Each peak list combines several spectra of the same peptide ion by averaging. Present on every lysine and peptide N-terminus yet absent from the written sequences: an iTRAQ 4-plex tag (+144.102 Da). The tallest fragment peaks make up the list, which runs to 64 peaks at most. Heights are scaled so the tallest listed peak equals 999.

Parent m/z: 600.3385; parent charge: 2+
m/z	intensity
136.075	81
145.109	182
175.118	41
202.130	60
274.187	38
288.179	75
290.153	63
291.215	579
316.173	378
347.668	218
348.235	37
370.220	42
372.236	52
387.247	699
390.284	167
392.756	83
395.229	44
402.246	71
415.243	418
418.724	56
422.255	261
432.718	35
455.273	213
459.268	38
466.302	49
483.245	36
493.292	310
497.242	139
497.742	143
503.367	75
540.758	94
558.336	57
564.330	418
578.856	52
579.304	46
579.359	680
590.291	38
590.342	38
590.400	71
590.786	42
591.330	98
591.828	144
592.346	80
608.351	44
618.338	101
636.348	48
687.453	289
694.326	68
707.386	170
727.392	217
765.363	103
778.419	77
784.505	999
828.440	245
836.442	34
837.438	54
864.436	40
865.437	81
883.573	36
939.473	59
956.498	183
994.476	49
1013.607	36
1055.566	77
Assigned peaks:
y1 +K 291.215
y2 +M 422.255
y3 +A 493.292
y4 +A 564.330
y5 +Y 727.392
y6 +T 828.440
y7 +Q 956.498
b2 +VQ 372.236
b4 +TY 636.348
b5 +A 707.386
b6 +A 778.419
y1-NH3 274.187
y7-NH3 939.473
b3-H2O 455.273
b4-H2O 618.338
a4 608.351
precursor-H2O 2+ 591.330
precursor-NH3 2+ 591.828
immonium Y 136.075
whole tag 145.109
Interpretation: VQTYAAMK (confidence 99%)
Monoisotopic mass: 1198.6624 Da
Matched intensity: 37%
Residues whose order the peaks leave open: none

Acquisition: Species of origin: Plasmodium falciparum. The experiment used HCD for fragmentation.